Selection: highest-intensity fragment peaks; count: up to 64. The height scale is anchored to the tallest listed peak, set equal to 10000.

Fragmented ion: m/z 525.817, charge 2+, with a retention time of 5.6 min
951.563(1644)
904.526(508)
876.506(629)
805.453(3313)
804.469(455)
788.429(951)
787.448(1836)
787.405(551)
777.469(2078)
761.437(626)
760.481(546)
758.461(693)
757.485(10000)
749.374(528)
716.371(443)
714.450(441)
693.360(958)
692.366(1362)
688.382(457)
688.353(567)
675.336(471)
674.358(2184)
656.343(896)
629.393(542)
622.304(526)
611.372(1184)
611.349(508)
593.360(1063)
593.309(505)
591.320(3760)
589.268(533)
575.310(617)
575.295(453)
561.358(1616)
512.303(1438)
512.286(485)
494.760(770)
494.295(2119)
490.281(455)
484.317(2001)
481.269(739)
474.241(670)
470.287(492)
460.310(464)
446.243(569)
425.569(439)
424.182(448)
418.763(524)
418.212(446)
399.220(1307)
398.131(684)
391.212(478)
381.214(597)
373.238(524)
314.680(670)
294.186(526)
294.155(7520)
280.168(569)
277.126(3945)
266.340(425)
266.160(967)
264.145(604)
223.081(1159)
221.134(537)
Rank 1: VH[Carbamidomethyl]PVTTLVK
Match confidence: leaning, 80%
Runners-up: [Carbamidomethyl]-VHPVTTLVK - doubtful, 5%
Same sequence; the site is what is uncertain.
Source protein: L-lactate dehydrogenase C chain (Ldhc, P00342) | Location: 270-278
Fragment assignments for the leading candidate: 460.310 y4; 561.358 y5; 757.485 y7; 951.563 y8; 294.155 b2; 391.212 b3; 490.281 b4; 591.320 b5; 692.366 b6; 805.453 b7; 904.526 b8; 674.358 b6-H2O; 787.448 b7-H2O; 266.160 a2; 399.220 int PVTT; 512.303 int PVTTL; 611.372 int PVTTLV

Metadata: The sample material stems from Mus musculus. The study asks which proteins interact with or lie close to the radial spoke 3 protein CFAP91 in mouse testis and sperm. Testis lysates from wild-type mice and from Cfap91 knockout mice rescued with a CFAP91-BioID2-3xFLAG transgene were immunoprecipitated with anti-FLAG. Sperm from the same genotypes were biotin-labelled and streptavidin pull-downs were analysed by LC-MS/MS. Experimental condition: method: nanoLC-MS/MS, timsTOF Pro. The peptides come from proteins digested with trypsin.